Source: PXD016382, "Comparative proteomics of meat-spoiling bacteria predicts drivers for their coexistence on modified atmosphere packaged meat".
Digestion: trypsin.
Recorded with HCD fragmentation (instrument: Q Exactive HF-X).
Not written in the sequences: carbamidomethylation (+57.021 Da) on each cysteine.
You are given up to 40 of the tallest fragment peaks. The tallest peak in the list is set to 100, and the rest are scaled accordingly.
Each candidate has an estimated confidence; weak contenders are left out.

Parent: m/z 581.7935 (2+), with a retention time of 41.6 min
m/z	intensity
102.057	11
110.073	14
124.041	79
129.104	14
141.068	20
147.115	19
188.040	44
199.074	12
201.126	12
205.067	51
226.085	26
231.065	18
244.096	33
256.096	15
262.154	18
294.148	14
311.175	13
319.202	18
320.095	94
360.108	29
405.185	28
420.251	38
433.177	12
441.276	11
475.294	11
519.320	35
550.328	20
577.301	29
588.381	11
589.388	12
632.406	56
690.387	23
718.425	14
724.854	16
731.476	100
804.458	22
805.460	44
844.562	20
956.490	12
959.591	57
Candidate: DDELITVDSR 90%
Modifications: none
Formula: C47H79N13O21
Mass error: +18.1 ppm
From protein: Pyruvate kinase (pyk, A0AAW9JYQ7)
Location: 564-573
Taxon: Carnobacterium maltaromaticum
Annotation:
102.06,immonium E
231.07,b_2+
262.15,y_2+
360.11,b_3+
577.30,y_5+
690.39,y_6+
Apparently also in the isolation window: GM(ox)DIVIVTTAK [z=2] - y_1+ 147.12, b_2+ 205.07, y_3+ 319.20, b_3+ 320.10, y_4+ 420.25, y_5+ 519.32, y_6+ 632.41, y_7+ 731.48, y_8+ 844.56, y_9+ 959.59